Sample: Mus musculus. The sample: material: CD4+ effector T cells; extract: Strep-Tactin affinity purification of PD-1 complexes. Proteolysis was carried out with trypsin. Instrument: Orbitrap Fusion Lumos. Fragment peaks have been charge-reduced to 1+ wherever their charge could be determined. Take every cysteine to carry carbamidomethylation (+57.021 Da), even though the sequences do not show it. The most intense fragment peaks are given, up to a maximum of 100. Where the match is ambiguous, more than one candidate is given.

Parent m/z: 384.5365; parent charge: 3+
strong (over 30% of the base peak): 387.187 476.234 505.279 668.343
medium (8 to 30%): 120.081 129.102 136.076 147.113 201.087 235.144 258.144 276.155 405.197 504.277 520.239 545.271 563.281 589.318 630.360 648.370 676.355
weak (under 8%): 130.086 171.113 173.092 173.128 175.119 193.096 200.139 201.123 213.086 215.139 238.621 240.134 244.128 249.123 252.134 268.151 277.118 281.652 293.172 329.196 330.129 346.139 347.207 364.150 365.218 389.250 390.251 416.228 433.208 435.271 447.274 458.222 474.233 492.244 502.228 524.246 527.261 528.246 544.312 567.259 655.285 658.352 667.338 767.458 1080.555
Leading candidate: AKFESLAEEK [99%]
Mods: none
Calculated monoisotopic mass: 1150.5870 Da
Intensity explained: 63%
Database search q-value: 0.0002
Taxon: Mus musculus
Precursor neutral mass: 1150.588 Da
Labelled peaks:
120.081 → immonium F
129.102 → y1-H2O+
130.086 → y1-NH3+
147.113 → y1+
173.092 → int AE-CO
173.128 → int SL-CO
200.139 → b2+
201.087 → int AE
201.123 → int SL
238.621 → y4++
249.123 → int FE-CO
258.144 → y2-H2O+
276.155 → y2+
277.118 → int FE
329.196 → b3-H2O+
330.129 → int AEE
346.139 → int FES-H2O
347.207 → b3+
364.150 → int FES
387.187 → y3-H2O+
405.197 → y3+
458.222 → y4-H2O+
476.234 → y4+
492.244 → int KFES
545.271 → b5-H2O+
563.281 → b5+
589.318 → y5+
658.352 → b6-H2O+
1080.555 → y9+